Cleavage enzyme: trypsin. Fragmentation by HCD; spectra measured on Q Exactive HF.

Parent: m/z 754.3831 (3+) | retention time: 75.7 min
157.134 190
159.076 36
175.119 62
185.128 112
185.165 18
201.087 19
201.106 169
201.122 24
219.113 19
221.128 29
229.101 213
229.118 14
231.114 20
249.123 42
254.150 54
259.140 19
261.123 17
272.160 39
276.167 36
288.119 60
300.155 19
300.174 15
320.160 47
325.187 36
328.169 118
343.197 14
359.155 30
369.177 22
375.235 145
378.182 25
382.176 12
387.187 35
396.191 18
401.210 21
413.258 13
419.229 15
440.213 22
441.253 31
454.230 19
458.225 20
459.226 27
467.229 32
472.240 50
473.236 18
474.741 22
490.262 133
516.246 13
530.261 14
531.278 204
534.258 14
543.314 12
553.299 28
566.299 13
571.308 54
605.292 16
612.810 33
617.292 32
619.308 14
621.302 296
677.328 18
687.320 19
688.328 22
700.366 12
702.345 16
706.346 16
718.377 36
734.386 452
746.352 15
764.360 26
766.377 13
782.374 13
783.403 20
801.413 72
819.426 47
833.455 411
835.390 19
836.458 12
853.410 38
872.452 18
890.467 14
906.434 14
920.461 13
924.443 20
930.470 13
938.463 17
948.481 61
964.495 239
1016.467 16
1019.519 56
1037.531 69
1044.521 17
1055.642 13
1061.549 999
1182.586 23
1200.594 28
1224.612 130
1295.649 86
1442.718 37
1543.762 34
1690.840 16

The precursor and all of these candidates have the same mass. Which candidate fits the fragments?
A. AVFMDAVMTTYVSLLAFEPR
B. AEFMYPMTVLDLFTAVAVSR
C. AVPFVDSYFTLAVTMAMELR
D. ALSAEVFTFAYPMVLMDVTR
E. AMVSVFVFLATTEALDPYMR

D: ALSAEVFTFAYPMVLMDVTR.

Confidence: very strong, 99%
Peaks accounted for:
175.119	y(1)
276.167	y(2)
375.235	y(3)
490.262	y(4)
621.302	y(5)
734.386	y(6)
833.455	y(7)
964.495	y(8)
1061.549	y(9)
531.278	y(9)^2
1224.612	y(10)
612.810	y(10)^2
1295.649	y(11)
1442.718	y(12)
1543.762	y(13)
1690.840	y(14)
185.128	b(2)
272.160	b(3)
343.197	b(4)
472.240	b(5)
571.308	b(6)
718.377	b(7)
819.426	b(8)
1037.531	b(10)
1200.594	b(11)
259.140	y(2)-NH3
473.236	y(4)-NH3
1044.521	y(9)-NH3
254.150	b(3)-H2O
325.187	b(4)-H2O
454.230	b(5)-H2O
553.299	b(6)-H2O
700.366	b(7)-H2O
801.413	b(8)-H2O
948.481	b(9)-H2O
1019.519	b(10)-H2O
1182.586	b(11)-H2O
157.134	a(2)
543.314	a(6)
159.076	internal SA
201.087	internal AE
201.106	internal PM-CO
201.122	internal LS
219.113	internal FA
221.128	internal FT-CO
229.101	internal PM
229.118	internal EV
231.114	internal FT-H2O
249.123	internal FT
261.123	internal YP
288.119	internal SAE
300.155	internal AEV
320.160	internal TFA
328.169	internal PMV
378.182	internal FTF-H2O
382.176	internal FAY
387.187	internal SAEV
396.191	internal FTF
441.253	internal PMVL
459.226	internal VLMD
467.229	internal FTFA
687.320	internal PMVLMD